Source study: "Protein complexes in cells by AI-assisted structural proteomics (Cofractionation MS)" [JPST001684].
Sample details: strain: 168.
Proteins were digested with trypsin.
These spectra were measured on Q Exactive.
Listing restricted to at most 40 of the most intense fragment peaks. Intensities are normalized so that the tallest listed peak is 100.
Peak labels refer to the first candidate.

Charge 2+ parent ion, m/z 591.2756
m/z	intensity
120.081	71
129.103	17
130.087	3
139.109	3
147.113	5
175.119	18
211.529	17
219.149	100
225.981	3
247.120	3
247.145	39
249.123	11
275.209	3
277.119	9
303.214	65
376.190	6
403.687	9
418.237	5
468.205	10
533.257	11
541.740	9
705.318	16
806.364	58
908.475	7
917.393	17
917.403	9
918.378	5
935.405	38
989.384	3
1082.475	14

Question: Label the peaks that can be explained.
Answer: {"Imm-F": 120.08, "y1": 175.12, "a2": 219.15, "b2": 247.15, "FE-CO internal": 249.12, "FE internal": 277.12, "y2": 303.21, "b3": 376.19, "y7++": 403.69, "y3": 418.24, "y8++": 468.21, "y9++": 541.74, "y6": 705.32, "y7": 806.36, "y8-H2O": 917.39, "y8-NH3": 918.38, "y8": 935.41, "y9": 1082.48}

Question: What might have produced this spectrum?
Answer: VFETGDDDKR
Est. probability: 0.99

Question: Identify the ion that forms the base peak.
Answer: It is a2 at m/z 219.149: the first 2 residues (VF), charge 1+, minus CO.

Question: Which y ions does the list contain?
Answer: y1, y2, y3, y6, y7, y8 and y9.

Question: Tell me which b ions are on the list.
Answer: b2 and b3.